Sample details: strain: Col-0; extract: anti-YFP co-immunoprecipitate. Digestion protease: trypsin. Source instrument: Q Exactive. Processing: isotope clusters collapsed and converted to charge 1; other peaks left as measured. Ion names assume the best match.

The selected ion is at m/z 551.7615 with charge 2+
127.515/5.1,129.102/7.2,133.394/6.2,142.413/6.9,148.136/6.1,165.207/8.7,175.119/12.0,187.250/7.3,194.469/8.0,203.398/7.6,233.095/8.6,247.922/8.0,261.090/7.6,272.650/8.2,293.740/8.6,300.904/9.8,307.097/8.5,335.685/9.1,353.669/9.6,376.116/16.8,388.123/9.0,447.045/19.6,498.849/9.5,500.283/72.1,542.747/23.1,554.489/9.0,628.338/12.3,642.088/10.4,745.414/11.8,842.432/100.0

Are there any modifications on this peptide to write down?
No modification to report.

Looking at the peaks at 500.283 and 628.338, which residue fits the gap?
Observed 128.055, residue mass 128.059, matched to glutamine (Q).

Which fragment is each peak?
842.432,y7
500.283,y4
376.116,b3
628.338,y5
175.119,y1
233.095,a2
261.090,b2

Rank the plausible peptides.
MEDVQPIDR
Match probability: 99%

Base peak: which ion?
At m/z 842.432 the ion is y7, which denotes the last 7 residues (DVQPIDR), charge 1+.

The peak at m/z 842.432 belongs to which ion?
The signal at m/z 842.432 is annotated y7: the last 7 residues (DVQPIDR), charge 1+.

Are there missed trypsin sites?
The peptide contains none.

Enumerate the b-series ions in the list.
b2 and b3.